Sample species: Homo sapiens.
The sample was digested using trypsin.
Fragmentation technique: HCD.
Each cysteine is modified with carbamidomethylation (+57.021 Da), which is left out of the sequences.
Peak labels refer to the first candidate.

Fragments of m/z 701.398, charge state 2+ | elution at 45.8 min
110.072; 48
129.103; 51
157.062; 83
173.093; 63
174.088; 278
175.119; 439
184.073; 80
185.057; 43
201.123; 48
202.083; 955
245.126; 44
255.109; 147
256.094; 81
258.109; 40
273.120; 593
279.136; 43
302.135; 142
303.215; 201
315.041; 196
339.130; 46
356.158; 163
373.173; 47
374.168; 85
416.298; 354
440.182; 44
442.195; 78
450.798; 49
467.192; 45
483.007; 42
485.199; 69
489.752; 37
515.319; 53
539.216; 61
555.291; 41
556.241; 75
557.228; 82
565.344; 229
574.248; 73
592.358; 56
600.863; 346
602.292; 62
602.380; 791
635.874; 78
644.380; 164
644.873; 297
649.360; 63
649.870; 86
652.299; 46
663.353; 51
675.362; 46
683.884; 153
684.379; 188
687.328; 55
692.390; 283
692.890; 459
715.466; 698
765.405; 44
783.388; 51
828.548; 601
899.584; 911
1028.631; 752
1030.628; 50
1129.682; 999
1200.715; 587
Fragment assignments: 175.12 y1, 303.22 y2, 416.30 y3, 602.38 y4, 715.47 y5, 828.55 y6, 899.58 y7, 1028.63 y8, 1129.68 y9, 565.34 y9^2, 1200.72 y10, 600.86 y10^2, 644.38 y11^2, 202.08 b2, 273.12 b3, 374.17 b4, 574.25 b6, 687.33 b7, 184.07 b2-H2O, 185.06 b2-NH3, 255.11 b3-H2O, 256.09 b3-NH3, 356.16 b4-H2O, 485.20 b5-H2O, 556.24 b6-H2O, 557.23 b6-NH3, 783.39 b8-NH3, 174.09 a2, 245.13 a3, 692.39 precursor-H2O^2, 692.89 precursor-NH3^2, 173.09 internal AT, 302.14 internal ATE, 373.17 internal ATEA
Ranking:
1. NSATEALLWLKR (secure, 99%)
Elemental formula: C63H104N18O18
Bonds covered: 11 of 11